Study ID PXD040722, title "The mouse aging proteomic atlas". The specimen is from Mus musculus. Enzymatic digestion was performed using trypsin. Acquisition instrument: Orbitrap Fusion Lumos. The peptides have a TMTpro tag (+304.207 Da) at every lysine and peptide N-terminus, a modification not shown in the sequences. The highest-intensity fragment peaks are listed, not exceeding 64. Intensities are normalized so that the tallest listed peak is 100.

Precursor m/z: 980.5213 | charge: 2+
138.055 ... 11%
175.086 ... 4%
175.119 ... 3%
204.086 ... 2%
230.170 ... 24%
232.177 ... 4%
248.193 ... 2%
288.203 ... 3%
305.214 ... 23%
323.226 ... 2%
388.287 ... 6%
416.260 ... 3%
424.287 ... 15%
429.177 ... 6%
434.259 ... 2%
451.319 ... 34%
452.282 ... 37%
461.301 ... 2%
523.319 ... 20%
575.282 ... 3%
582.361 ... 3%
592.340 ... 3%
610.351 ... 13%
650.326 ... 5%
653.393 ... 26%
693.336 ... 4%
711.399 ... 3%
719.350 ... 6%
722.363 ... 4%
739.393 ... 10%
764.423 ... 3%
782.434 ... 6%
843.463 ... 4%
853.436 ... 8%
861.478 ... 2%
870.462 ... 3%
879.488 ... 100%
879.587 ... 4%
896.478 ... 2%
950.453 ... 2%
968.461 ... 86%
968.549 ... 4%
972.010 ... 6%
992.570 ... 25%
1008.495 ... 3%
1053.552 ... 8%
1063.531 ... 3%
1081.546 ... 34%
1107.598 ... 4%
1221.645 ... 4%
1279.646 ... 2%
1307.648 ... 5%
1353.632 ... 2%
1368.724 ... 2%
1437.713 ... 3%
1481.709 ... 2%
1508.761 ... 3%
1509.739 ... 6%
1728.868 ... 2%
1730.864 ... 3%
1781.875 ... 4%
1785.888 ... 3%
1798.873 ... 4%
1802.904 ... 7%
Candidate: FASENDLPEW(ox)K (good)
PTMs: oxidation on W10 | Molecular formula: C77[13C]14H136N16[15N]4O27 | Calculated mass: 1959.0235 Da | Matched intensity: 77% | Order not fixed by the main ion series: none
Explained peaks:
ion	m/z
y1	451.32
y2	653.39
y3	782.43
y4	879.49
y5	992.57
y6	1107.60
y7	1221.65
y9	1437.71
y10	1508.76
b1	452.28
b2	523.32
b3	610.35
b4	739.39
b5	853.44
b6	968.46
b7	1081.55
b9	1307.65
y3-H2O	764.42
y4-H2O	861.48
b3-H2O	592.34
b6-H2O	950.45
b7-H2O	1063.53
a1	424.29
a3	582.36
a4	711.40
a7	1053.55
a9	1279.65
precursor-NH3++	972.01
internal-PEW(ox)	429.18
tag ion	305.21